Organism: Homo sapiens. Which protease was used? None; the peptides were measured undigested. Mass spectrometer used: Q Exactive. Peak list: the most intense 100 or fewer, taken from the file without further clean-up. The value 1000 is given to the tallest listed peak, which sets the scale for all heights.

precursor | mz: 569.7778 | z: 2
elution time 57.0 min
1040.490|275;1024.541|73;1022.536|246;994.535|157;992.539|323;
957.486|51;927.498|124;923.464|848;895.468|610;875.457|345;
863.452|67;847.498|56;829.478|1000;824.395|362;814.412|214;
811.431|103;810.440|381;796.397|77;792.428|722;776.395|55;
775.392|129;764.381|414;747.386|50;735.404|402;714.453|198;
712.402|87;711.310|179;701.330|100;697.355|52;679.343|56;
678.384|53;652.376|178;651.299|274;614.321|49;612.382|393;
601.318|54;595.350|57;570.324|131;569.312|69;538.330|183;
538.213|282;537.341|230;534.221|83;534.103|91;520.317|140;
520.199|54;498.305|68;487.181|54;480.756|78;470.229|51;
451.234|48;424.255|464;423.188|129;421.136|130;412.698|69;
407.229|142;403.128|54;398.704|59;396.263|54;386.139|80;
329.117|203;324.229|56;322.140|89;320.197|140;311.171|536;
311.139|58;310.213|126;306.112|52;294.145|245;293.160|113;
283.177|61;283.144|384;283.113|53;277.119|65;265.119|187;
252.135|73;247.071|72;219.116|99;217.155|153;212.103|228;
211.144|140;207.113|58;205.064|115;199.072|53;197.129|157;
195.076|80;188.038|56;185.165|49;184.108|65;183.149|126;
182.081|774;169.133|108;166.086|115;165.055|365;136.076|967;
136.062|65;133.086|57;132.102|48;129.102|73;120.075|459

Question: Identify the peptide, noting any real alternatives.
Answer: NPVLIDTGM(ox)Y - 99%

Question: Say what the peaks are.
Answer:
ion	m/z
Imm-Y	136.08
y1	182.08
a2	184.11
b2-NH3	195.08
b2	212.10
y2-CH4SO	265.12
a3	283.18
b3-H2O	293.16
b3-NH3	294.15
int(TGM(ox))	306.11
int(PVL)	310.21
b3	311.17
y3-CH4SO	322.14
y2	329.12
y3	386.14
a4	396.26
b4-NH3	407.23
int(DTGM(ox))	421.14
y4-CH4SO	423.19
b4	424.26
y4	487.18
b5-NH3	520.32
b5	537.34
y5-CH4SO	538.21
y6-CH4SO	651.30
b7-H2O	735.40
y7-CH4SO	764.38
b8-H2O	792.43
b8	810.44
y8-CH4SO	863.45
Probably co-isolated: FYDERIVVV [z=2] - y2 217.16, b2 311.14, b5 711.31, y6 714.45, b6 824.40, y7 829.48, b7 923.46, y8 992.54, b8 1022.54